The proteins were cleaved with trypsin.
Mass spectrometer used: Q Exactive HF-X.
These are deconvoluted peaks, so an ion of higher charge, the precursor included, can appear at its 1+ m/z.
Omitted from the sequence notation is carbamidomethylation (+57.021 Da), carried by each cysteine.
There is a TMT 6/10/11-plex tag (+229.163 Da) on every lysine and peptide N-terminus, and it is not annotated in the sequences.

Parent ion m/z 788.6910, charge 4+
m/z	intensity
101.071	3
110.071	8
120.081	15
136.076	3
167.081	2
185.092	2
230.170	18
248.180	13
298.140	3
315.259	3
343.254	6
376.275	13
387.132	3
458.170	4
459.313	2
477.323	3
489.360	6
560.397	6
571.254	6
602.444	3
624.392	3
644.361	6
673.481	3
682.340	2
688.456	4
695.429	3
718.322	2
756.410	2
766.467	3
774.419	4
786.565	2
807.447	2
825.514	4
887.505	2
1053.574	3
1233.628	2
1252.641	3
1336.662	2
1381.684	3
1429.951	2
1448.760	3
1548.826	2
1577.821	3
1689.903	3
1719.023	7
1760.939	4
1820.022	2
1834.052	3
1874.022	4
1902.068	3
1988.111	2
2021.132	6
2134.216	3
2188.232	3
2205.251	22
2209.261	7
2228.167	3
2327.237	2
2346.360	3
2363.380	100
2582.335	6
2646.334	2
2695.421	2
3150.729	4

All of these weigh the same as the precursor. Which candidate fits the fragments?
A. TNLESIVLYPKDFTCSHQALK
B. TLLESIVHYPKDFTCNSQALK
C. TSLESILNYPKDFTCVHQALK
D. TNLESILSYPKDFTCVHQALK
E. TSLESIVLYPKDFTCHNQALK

D, namely TNLESILSYPKDFTCVHQALK. Number of matched b and y ions: 8 for A, 4 for B, 9 for C, 11 for D and 5 for E.

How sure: 0.99
Marked peaks: 376.275 -> y1, 489.360 -> y2, 560.397 -> y3, 688.456 -> y4, 825.514 -> y5, 1902.068 -> y12, 774.419 -> b5, 887.505 -> b6, 1820.022 -> b12, 2228.167 -> b15, 2327.237 -> b16, 756.410 -> b5-H2O, 101.071 -> immonium Q, 110.071 -> immonium H, 120.081 -> immonium F, 136.076 -> immonium Y, 230.170 -> cleaved tag